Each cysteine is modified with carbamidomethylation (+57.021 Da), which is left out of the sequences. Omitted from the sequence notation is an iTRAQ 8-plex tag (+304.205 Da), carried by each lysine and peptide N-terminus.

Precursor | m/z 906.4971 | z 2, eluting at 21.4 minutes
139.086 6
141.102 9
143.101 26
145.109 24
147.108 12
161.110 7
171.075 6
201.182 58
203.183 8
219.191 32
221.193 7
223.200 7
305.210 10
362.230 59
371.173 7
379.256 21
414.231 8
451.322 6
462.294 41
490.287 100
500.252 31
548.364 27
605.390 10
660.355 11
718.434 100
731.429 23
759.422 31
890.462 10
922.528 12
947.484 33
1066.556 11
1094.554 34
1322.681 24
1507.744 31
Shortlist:
1) GQP(ox)GVMGFP(ox)GPK - 75%
Precursor neutral mass: 1810.980 Da
Marked peaks: 548.364: y2, 605.390: y3, 718.434: y4, 922.528: y6, 1322.681: y10, 362.230: b1, 490.287: b2, 660.355: b4, 759.422: b5, 890.462: b6, 947.484: b7, 1094.554: b8, 462.294: a2, 731.429: a5, 1066.556: a8, 171.075: internal-P(ox)G, 305.210: whole tag

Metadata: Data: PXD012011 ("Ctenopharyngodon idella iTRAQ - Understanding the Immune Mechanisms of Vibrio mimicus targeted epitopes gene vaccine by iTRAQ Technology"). Sample: Ctenopharyngodon idella. Protein extraction, trypsin digestion, iTRAQ 8-plex labelling (119, 121), strong cation exchange fractionation into 12 fractions, C18 desalting, nano-LC-MS/MS. Proteolysis: trypsin. Analysis was carried out on Q Exactive.